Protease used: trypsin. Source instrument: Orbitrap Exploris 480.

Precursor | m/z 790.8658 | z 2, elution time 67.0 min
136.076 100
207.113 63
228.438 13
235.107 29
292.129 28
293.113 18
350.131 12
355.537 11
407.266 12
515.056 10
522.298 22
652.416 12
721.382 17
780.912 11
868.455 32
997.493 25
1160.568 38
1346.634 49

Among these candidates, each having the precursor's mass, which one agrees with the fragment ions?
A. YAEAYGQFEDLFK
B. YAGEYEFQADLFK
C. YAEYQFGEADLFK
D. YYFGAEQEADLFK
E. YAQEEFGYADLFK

B, which is YAGEYEFQADLFK. b and y ions matched in the spectrum: 4 for A, 9 for B, 4 for C, 2 for D and 4 for E.

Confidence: 0.99
Fragment annotation: 136.076 -> imm. Y, 207.113 -> a2, 235.107 -> b2, 292.129 -> b3, 293.113 -> internal-EY, 350.131 -> internal-GEY, 407.266 -> y3, 522.298 -> y4, 721.382 -> y6, 868.455 -> y7, 997.493 -> y8, 1160.568 -> y9, 1346.634 -> y11